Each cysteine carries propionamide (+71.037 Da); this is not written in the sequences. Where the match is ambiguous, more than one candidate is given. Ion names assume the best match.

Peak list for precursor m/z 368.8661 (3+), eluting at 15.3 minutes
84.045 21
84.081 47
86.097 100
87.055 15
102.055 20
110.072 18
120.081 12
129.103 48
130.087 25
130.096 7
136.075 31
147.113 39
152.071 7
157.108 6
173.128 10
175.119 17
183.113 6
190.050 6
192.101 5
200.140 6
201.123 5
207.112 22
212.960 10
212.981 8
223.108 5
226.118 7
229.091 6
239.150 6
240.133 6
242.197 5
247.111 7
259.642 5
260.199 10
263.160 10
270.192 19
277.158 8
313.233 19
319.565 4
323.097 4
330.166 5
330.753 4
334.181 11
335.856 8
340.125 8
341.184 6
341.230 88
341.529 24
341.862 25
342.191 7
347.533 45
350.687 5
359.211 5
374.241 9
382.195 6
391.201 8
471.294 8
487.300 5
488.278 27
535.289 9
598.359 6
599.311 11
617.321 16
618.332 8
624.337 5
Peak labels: 84.045 = E-18 immonium; 84.081 = K-17 immonium; 86.097 = L/I immonium; 87.055 = N immonium; 102.055 = E immonium; 129.103 = y(1)-18; 130.087 = y(1)-17; 147.113 = y(1); 242.197 = a(2); 260.199 = y(2); 270.192 = b(2); 313.233 = a(3); 341.230 = b(3); 347.533 = precursor-64^3+; 374.241 = y(3); 488.278 = y(4); 599.311 = y(5)-18; 617.321 = y(5)
Candidates, best first:
#1 RLAM[Oxidation]ENNIK [0.99]
PTMs: oxidation on M4 | Molecular formula: C45H81N15O15S | Calculated monoisotopic mass: 1103.5757 Da | Precursor error: +0.7 ppm | Source protein: Lipoamide acyltransferase component of branched-chain alpha-keto acid dehydrogenase complex, mitochondrial (DBT, P11181) | Protein's organism: Bos taurus | Neutral mass: 1103.576 Da | Stretches of unproven order: R1-L2

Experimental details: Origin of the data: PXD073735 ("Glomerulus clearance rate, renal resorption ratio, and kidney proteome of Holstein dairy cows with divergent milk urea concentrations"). Source organism: Bos taurus. Recorded for this sample: strain: German Holstein; material: kidney cortex and medulla; medium: total mixed ration, 15% crude protein. Proteins were subjected to digestion with trypsin. Measurements were performed with Q Exactive HF as the instrument.